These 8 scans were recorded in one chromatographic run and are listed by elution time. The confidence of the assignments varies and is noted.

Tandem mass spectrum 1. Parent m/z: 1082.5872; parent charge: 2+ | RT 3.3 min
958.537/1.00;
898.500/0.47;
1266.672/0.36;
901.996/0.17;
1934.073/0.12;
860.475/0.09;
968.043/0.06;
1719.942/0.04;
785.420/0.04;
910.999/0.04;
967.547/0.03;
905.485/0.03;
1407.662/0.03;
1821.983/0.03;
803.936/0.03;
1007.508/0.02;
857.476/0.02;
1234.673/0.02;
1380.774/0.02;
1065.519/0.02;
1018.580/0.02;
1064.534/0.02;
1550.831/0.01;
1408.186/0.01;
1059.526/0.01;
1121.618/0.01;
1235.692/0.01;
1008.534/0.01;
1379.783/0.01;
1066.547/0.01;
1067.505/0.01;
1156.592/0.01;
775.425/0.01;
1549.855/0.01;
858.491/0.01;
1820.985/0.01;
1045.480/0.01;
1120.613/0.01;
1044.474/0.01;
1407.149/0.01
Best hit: VLAGPEAFLPPAAALMGITLPD
Probability correct: 90%
Chemical formula: C101H162N22O28S; Backbone bonds with an ion: 7 of 21
Fragment annotation: 898.50: b9; 1266.67: y13; 1934.07: b20; 1719.94: b18; 785.42: b8; 1821.98: b19+i; 1234.67: b13; 1549.86: b16; 1820.99: b19

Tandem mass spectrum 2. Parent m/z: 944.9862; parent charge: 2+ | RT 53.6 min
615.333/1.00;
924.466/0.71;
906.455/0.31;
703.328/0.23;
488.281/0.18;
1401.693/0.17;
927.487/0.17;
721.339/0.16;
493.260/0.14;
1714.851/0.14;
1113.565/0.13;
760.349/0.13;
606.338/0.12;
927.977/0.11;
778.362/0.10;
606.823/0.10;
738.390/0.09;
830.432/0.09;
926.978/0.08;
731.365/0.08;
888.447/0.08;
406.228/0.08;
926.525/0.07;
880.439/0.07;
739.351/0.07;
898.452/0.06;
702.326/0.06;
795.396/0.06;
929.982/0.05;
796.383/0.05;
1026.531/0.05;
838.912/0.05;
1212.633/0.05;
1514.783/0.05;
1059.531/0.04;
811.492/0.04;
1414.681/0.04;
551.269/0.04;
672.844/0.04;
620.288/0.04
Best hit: IVSSASDVSGRVNQ(+0.98)IAER
Probability correct: 95%
Chemical formula: C77H133N25O30; Backbone bonds with an ion: 10 of 17
Fragment annotation: 615.33: y11(2+); 488.28: y4; 1401.69: b14; 1714.85: b17; 1113.57: y10-17; 606.82: y11-17(2+); 830.43: y7; 731.37: y6; 888.45: y17(2+); 795.40: y15(2+); 1026.53: y9-17; 838.91: y16(2+); 1212.63: y11-17; 1514.78: b15; 1059.53: b11; 1414.68: y13-17; 672.84: y12(2+)

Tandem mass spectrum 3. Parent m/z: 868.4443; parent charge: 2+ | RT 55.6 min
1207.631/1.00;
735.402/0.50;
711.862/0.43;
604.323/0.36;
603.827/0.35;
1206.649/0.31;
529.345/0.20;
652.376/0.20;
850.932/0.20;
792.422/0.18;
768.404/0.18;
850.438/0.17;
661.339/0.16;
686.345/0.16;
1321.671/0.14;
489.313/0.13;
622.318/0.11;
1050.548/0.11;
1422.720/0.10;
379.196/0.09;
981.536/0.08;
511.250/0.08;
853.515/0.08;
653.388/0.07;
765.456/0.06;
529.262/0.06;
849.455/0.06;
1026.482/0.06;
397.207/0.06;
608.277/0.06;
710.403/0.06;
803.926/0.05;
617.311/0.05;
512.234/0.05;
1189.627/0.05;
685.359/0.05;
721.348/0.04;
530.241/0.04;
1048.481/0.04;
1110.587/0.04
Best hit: Q(+0.98)AITNPEN(+0.98)TIYSVKR
Probability correct: 99%
Chemical formula: C75H122N20O27; Backbone bonds with an ion: 10 of 14
Fragment annotation: 1207.63: y10; 711.86: y12(2+); 604.32: y10(2+); 652.38: y5; 768.40: y13(2+); 661.34: y11(2+); 1321.67: y11; 489.31: y4; 1422.72: y12; 981.54: y8; 511.25: b5-18; 765.46: y6; 529.26: b5; 397.21: b4-18; 803.93: y14(2+); 512.23: b5-17; 1189.63: y10-18; 1110.59: y9

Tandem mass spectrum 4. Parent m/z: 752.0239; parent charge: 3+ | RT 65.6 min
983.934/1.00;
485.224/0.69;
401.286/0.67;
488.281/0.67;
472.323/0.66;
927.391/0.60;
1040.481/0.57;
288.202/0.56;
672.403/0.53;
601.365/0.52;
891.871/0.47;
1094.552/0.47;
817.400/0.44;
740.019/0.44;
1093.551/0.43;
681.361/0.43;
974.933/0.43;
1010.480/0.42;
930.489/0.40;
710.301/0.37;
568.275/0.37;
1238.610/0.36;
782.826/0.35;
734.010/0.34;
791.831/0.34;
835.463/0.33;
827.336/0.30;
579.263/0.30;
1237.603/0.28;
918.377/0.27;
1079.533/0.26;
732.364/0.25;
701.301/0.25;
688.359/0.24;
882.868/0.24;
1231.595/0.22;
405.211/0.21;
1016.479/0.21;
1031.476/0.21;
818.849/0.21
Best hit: HLTYDAGGTASTDEYAQ(+0.98)AIIR
Probability correct: 90%
Chemical formula: C97H148N26O36; Backbone bonds with an ion: 8 of 20
Fragment annotation: 983.93: b19(2+); 485.22: b10-18(2+); 401.29: y3; 472.32: y4; 927.39: b18(2+); 1040.48: b20(2+); 288.20: y2; 672.40: y6; 601.37: y5; 891.87: b17(2+); 974.93: b19-18(2+); 710.30: b14(2+); 782.83: b15-18(2+); 791.83: b15(2+); 835.46: y7; 579.26: b12-18(2+); 1079.53: y9; 701.30: b14-18(2+); 882.87: b17-18(2+); 1031.48: b20-18(2+)

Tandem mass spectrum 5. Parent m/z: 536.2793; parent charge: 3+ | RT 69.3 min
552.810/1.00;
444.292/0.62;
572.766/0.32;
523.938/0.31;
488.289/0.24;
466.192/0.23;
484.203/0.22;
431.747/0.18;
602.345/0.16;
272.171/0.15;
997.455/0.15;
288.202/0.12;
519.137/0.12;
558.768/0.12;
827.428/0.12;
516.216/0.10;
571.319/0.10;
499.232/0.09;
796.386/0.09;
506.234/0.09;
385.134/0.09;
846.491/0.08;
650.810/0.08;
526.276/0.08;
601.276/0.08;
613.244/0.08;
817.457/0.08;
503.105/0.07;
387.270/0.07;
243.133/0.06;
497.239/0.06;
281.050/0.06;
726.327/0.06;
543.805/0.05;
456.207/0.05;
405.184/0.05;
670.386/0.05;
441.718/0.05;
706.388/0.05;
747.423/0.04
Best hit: EGDTVELRDFGVLR selected as M+1
Probability correct: 99%
Chemical formula: C69H112N20O24; Backbone bonds with an ion: 8 of 13
Fragment annotation: 552.81: y9(2+); 444.29: y4; 572.77: b10-18(2+); 488.29: y8(2+); 484.20: b5-18; 431.75: y7(2+); 602.35: y10(2+); 997.46: b9-18; 288.20: y2; 499.23: b9-18(2+); 385.13: b4-18; 650.81: b12-18(2+); 601.28: b11-18(2+); 613.24: b6-18; 387.27: y3; 243.13: internal EL; 726.33: b7-18; 543.81: y9-18(2+); 441.72: b8-18(2+); 706.39: y6

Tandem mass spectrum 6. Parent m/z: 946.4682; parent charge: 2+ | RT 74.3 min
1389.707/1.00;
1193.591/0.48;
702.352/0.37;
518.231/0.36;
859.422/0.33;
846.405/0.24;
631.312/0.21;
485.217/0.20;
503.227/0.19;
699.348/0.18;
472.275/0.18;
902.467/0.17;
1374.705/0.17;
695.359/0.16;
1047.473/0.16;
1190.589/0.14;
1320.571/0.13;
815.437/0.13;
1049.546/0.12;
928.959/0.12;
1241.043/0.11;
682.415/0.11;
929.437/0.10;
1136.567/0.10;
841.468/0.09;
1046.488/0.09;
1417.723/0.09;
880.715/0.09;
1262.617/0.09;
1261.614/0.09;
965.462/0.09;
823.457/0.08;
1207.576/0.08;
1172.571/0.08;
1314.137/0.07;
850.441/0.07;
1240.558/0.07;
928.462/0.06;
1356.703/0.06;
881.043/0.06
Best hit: VTGGGMPVGSFSLAINNN(+0.98)R
Probability correct: 55%
Other possibilities: VTGGGMPVGSFSLAIN(+0.98)NNR (confidence 25%); VTGGGMPVGSFSLAINN(+0.98)NR (confidence 20%)
The peaks do not settle the modification site.
Fragment annotation (top candidate): 1389.71: y13; 1193.59: y11; 702.35: y6; 518.23: y4; 846.41: y17(2+); 631.31: y5; 485.22: b6-18; 503.23: b6; 699.35: b8; 902.47: y8; 1374.71: b15; 695.36: y13(2+); 1190.59: b13; 815.44: y7; 1049.55: y9; 1136.57: y10; 1262.62: b14+i; 1261.61: b14; 1172.57: b13-18; 1356.70: b15-18

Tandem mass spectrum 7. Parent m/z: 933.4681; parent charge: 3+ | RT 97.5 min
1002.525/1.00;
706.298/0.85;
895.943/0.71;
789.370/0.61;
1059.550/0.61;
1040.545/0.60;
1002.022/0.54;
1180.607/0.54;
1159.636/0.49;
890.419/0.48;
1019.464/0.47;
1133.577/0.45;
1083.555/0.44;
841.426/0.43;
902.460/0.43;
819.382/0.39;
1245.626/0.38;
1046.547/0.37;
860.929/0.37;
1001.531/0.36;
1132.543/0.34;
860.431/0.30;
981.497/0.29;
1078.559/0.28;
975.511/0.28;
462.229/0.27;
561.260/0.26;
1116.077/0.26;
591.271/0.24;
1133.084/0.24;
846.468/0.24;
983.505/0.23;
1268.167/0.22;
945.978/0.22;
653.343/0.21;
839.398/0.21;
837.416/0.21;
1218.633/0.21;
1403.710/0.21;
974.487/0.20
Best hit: unidentified

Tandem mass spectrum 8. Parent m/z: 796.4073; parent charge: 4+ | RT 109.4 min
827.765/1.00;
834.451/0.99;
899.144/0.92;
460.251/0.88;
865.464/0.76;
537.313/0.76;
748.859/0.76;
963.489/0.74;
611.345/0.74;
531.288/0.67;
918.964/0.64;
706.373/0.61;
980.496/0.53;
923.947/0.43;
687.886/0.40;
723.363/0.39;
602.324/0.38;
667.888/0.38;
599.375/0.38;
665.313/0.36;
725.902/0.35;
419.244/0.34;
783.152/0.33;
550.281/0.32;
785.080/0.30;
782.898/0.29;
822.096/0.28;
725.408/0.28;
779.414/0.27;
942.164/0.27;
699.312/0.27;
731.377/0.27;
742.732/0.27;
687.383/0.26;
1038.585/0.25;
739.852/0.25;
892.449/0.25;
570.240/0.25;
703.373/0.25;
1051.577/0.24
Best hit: ELDQ(+0.98)TLQEEAEKVAFDLGISDIHPEILK selected as M+1
Probability correct: 55%
Other possibilities: ELDQTLQ(+0.98)EEAEKVAFDLGISDIHPEILK selected as M+1 (confidence 30%); ELDQTLQEEAEKVAFDLGISDIHPEILK selected as M+2 (confidence 5%)
The extra dalton could be deamidation or an isotope peak.
Fragment annotation (top candidate): 827.77: y22(3+); 834.45: y15(2+); 899.14: y24(3+); 865.46: y23(3+); 748.86: b13-18(2+); 611.35: y11(2+); 980.50: y26(3+); 667.89: y12(2+); 599.38: y5; 785.08: y21(3+); 725.41: y13(2+); 942.16: y25(3+); 570.24: b5-18; 1051.58: y9

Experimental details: Enzyme used for proteolysis: trypsin. Instrument = LTQ Orbitrap Velos; fragmentation = CID.